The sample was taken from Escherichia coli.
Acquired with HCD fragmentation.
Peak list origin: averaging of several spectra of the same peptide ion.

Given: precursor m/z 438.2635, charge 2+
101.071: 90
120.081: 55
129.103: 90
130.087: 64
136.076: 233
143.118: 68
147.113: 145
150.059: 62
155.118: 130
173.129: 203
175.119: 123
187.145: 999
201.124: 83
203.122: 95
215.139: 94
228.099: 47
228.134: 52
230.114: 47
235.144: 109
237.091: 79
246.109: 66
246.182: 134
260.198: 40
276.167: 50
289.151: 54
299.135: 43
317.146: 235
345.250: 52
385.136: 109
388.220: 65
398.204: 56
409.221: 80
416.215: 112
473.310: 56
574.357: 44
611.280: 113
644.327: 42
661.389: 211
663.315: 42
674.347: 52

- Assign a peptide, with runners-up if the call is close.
  TLSTGAVVK
Match probability: 99%

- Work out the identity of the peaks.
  {"187.145": "a(2)", "317.146": "internal STGA", "661.389": "y(7)", "147.113": "y(1)", "246.182": "y(2)", "215.139": "b(2)", "129.103": "y(1)-H2O", "246.109": "internal STG", "130.087": "y(1)-NH3", "473.310": "y(5)", "228.134": "internal GAV", "345.250": "y(3)", "228.099": "internal STG-H2O", "230.114": "internal TGA", "574.357": "y(6)"}

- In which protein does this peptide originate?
  Elongation factor P (efp, P0A6N4), residues 155 to 163.

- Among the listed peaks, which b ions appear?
  b2.

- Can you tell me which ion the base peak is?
  What appears at m/z 187.145 is a(2), namely the first 2 residues (TL), charge 1+, minus CO.